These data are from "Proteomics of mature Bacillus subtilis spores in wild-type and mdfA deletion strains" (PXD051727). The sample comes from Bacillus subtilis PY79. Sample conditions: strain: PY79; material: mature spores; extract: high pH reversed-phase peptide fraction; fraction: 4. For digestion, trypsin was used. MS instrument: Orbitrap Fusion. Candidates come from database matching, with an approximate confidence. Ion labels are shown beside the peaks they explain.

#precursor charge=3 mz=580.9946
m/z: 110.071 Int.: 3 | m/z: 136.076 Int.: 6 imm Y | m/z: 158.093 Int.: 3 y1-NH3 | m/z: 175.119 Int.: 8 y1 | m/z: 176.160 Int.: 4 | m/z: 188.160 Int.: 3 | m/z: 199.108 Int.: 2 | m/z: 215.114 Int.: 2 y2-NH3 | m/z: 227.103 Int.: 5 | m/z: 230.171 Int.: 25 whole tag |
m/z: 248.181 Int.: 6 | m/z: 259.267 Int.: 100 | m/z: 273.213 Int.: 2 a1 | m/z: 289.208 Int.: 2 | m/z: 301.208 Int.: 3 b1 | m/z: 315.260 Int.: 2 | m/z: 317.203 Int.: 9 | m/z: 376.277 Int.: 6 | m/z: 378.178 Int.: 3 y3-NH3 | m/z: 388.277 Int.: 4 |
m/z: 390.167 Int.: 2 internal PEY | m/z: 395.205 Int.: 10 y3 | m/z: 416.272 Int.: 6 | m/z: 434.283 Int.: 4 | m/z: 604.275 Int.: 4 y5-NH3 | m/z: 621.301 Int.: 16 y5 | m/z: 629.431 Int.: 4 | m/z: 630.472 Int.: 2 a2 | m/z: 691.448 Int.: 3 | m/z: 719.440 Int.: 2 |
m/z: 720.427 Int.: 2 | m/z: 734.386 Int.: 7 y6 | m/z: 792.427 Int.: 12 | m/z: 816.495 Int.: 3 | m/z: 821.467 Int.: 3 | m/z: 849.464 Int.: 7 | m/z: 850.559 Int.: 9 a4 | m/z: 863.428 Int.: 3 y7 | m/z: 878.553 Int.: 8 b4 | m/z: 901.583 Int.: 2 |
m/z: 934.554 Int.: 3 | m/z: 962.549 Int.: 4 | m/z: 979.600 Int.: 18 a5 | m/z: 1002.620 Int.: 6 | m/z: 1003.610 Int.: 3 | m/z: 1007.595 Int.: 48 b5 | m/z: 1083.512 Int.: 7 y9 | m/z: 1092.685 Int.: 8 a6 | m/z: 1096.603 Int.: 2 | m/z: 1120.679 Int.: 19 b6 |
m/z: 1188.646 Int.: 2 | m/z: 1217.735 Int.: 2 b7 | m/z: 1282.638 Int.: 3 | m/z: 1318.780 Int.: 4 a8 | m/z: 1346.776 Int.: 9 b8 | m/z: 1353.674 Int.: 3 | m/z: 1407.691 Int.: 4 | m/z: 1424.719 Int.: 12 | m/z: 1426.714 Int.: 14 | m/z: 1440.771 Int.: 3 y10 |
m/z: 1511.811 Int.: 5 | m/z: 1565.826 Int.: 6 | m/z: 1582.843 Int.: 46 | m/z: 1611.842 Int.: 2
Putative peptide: (+229.16)-AK(+229.16)GYEIPEYGR
Chance of being right: 99%
Close rivals: nothing close
Monoisotopic mass: 1739.9612 Da | Share of listed intensity explained: 43% | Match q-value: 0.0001 | From protein: DNA gyrase subunit A (gyrA, P05653) | Position in protein: 569-579 | Taxon: Bacillus subtilis | Observed mass: 1739.962 Da